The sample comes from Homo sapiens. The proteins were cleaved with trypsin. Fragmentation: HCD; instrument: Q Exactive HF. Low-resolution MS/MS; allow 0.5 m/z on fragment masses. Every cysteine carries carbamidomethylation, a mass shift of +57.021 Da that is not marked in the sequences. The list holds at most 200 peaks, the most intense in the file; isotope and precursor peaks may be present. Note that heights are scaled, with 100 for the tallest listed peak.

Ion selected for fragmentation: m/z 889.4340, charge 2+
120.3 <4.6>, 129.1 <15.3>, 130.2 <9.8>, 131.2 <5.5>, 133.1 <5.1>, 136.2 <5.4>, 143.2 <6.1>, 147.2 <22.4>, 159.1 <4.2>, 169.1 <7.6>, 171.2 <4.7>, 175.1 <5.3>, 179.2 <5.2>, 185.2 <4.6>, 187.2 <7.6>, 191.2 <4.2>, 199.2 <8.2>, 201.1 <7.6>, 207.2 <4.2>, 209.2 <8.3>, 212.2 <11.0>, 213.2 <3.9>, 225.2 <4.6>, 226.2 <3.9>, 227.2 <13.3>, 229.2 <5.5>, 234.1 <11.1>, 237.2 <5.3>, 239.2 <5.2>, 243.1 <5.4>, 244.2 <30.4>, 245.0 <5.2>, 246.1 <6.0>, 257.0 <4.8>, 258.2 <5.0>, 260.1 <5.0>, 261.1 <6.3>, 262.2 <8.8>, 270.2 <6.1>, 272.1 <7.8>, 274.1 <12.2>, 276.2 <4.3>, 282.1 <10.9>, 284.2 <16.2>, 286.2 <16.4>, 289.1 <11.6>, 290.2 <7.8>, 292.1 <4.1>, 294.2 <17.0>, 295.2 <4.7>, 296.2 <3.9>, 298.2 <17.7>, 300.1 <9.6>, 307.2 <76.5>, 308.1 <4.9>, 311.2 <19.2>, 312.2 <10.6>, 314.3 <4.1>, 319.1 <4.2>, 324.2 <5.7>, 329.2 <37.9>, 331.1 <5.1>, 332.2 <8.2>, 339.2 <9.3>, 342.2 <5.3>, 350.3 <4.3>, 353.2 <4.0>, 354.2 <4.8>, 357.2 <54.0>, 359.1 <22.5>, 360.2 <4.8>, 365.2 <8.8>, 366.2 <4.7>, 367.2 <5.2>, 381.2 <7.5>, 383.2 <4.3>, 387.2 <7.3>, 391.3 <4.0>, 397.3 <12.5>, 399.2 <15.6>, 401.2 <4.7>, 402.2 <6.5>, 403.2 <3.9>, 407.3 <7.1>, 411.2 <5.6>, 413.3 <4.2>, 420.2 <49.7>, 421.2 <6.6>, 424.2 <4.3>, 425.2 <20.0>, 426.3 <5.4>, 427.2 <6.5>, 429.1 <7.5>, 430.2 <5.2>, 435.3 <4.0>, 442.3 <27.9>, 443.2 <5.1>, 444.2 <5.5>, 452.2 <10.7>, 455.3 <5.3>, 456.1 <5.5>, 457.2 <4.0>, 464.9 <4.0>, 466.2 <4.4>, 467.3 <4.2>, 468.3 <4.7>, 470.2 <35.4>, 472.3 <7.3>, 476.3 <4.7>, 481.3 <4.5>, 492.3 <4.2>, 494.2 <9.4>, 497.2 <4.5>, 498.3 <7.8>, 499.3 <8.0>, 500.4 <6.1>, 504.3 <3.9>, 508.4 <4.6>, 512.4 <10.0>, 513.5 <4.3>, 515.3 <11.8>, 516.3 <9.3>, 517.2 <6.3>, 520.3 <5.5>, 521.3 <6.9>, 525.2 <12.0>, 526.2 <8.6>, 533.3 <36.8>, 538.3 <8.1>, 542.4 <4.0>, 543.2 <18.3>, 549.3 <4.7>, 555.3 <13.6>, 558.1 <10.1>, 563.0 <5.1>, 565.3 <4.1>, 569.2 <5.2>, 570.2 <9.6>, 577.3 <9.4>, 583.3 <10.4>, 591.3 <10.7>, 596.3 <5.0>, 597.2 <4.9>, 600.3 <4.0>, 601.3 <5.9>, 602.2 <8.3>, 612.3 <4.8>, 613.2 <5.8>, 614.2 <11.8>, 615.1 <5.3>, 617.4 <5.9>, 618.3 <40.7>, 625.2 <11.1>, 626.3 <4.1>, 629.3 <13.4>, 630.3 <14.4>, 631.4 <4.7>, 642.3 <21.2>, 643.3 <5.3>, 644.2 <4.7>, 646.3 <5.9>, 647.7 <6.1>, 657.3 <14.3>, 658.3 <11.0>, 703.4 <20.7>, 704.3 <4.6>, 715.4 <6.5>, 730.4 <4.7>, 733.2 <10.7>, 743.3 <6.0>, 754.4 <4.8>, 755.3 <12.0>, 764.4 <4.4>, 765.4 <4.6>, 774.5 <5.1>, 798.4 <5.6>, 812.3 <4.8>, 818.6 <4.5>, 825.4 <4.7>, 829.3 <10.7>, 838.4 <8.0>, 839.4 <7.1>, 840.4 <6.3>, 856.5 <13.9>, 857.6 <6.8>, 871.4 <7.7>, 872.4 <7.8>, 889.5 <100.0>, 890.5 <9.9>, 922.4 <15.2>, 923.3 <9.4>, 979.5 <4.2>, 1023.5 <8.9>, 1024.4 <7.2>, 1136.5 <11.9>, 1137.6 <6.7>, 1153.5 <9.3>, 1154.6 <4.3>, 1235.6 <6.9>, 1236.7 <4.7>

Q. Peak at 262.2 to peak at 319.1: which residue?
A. That is a gap of 56.9, so it matches glycine (G) (residue mass 57.0).

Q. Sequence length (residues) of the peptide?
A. Number of residues: 16.

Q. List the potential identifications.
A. NFGSHVLTPAEMEAFK
Certainty: 0.99

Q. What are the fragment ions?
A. 618.3 = y11 2+; 244.2 = b2-H2O; 147.2 = y1; 642.3 = b6; 543.2 = b5; 294.2 = y2; 129.1 = y1-H2O; 922.4 = y8; 856.5 = b8; 525.2 = b5-H2O; 755.3 = b7; 1136.5 = y10; 515.3 = a5; 625.2 = b6-NH3 or y5; 234.1 = a2; 512.4 = y9 2+; 494.2 = y4; 923.3 = y8 M+1; 1153.5 = b11; 1023.5 = y9; 262.2 = b2; 365.2 = y3; 1235.6 = y11; 857.6 = b8 M+1; 1137.6 = y10 M+1; 643.3 = b6 M+1; 754.4 = y6; 1236.7 = y11 M+1; 825.4 = y7; 1154.6 = b11 M+1; 276.2 = y2-H2O; 319.1 = b3

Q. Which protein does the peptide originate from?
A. GTPase-activating protein and VPS9 domain-containing protein 1 (GAPVD1, Q14C86), residues 873 to 888.

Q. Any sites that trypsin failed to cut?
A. The peptide contains none.

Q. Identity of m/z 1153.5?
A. The ion at m/z 1153.5 is b11, corresponding to the first 11 residues (NFGSHVLTPAE), charge 1+.

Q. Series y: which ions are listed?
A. y1, y2, y3, y4, y6, y7, y8, y9, y10 and y11.